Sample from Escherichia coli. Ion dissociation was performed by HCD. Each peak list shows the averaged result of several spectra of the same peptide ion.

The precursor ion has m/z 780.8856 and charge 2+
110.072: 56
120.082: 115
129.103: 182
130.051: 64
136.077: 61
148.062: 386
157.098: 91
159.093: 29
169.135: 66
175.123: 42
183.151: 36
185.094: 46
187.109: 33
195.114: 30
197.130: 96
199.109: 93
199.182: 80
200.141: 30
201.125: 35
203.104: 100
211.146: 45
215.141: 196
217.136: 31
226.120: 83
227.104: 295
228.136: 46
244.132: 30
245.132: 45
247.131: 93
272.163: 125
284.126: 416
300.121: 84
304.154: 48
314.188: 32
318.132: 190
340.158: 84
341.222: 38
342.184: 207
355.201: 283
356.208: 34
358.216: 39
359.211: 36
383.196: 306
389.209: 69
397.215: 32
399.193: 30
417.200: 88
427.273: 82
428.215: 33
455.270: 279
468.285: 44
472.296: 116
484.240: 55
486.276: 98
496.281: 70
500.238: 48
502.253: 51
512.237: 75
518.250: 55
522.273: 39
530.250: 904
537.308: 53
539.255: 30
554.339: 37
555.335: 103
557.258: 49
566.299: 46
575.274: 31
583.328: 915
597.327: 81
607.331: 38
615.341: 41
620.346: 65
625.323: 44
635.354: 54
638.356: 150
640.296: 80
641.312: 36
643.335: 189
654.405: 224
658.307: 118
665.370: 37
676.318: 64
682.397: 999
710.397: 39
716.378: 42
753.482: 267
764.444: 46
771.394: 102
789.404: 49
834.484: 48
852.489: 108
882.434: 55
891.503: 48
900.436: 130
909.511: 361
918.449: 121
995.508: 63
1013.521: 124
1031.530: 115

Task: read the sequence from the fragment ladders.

Precursor m/z 780.8856 at 2+ works out to 1559.757 Da neutral mass.

In the y series, reading runs from the C-terminus and begins at water plus a proton (19.018):
y1 148.062: +129.044 = E
y2 247.131: +99.069 = V
y3 304.154: +57.023 = G
y5 530.250: +226.096 = maybe E + P; order not shown
y6 643.335: +113.085 = L/I
How far from the last y ion to MH+? 917.43 = a gap, not read here

b ions: N-terminus first, starting mass one proton (1.007):
b2 203.104: +202.097 = maybe A + M, or C + V, or T + T; order not shown
b3 318.132: +115.028 = D
b4 417.200: +99.068 = V
b5 518.250: +101.050 = T
b6 575.274: +57.024 = G
b7 676.318: +101.044 = T
b8 789.404: +113.086 = L/I
b9 918.449: +129.045 = E
b10 1031.530: +113.081 = L/I

So far the sequence reads (202.097 Da)DVTGTLEL(226.096 Da)GVE, with masses in place of the unread parts. I and L are not distinguished.

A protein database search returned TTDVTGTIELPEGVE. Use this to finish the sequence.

TT weighs 202.095, for the gap of 202.097.
PE weighs 226.095, for the gap of 226.096.
Its calculated mass is 1559.757 Da, and the precursor gives 1559.757.

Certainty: 0.99
Peak labels: 130.051 -> y1-H2O, 148.062 -> y1, 185.094 -> b2-H2O, 203.104 -> b2, 247.131 -> y2, 272.163 -> int GTI, 284.126 -> int PEG, 300.121 -> b3-H2O, 304.154 -> y3, 318.132 -> b3, 383.196 -> int PEGV, 389.209 -> a4, 397.215 -> int LPEG, 399.193 -> b4-H2O, 417.200 -> b4, 500.238 -> b5-H2O, 512.237 -> y5-H2O, 518.250 -> b5, 530.250 -> y5, 557.258 -> b6-H2O, 575.274 -> b6, 625.323 -> y6-H2O, 643.335 -> y6, 658.307 -> b7-H2O, 676.318 -> b7, 771.394 -> b8-H2O, 789.404 -> b8, 900.436 -> b9-H2O, 918.449 -> b9, 1013.521 -> b10-H2O, 1031.530 -> b10